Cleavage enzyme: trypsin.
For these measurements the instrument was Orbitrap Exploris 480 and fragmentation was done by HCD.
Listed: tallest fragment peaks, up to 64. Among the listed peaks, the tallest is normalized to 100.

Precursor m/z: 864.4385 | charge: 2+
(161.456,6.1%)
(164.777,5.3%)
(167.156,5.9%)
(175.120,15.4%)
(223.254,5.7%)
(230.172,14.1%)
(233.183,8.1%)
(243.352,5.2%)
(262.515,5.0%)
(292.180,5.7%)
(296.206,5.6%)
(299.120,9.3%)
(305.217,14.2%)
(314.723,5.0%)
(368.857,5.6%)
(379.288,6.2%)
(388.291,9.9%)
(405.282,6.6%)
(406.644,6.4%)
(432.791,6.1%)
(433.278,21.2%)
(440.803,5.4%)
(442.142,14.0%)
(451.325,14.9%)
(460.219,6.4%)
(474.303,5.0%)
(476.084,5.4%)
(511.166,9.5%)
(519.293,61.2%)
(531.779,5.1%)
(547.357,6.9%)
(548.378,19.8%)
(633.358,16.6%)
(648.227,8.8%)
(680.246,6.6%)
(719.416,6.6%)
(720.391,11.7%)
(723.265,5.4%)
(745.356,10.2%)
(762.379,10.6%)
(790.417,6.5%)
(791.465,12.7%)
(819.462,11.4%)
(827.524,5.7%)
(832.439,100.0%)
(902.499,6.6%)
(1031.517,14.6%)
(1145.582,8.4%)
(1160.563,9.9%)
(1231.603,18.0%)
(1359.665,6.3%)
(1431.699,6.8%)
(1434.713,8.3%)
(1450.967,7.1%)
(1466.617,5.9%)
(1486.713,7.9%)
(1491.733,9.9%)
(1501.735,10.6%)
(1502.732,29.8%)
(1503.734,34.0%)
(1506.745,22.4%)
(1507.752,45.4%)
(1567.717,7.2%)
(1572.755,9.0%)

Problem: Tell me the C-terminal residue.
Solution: R, that is, arginine.

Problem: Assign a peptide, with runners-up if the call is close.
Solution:
1. [TMTpro]-QAESVM[Oxidation]QDLGSSR 99%

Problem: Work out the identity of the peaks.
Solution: 175.12 = y(1)+ +R, 519.29 = y(5)+, 762.38 = y(7)+ +QD, 433.28 = b(1)+ +[TMTpro]-Q, 633.36 = b(3)+ +AE, 720.39 = b(4)+ +S, 819.46 = b(5)+ +V, 745.36 = y(7)-NH3+, 1031.52 = y(10)-CH4SO+, 1160.56 = y(11)-CH4SO+, 1231.60 = y(12)-CH4SO+, 902.50 = b(6)-CH4SO+, 1145.58 = b(8)-CH4SO+, 405.28 = a(1)+, 791.47 = a(5)+, 832.44 = prec-CH4SO++, 305.22 = cleaved tag

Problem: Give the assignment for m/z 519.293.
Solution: Peak m/z 519.293 -> y(5)+: the last 5 residues (LGSSR), charge 1+.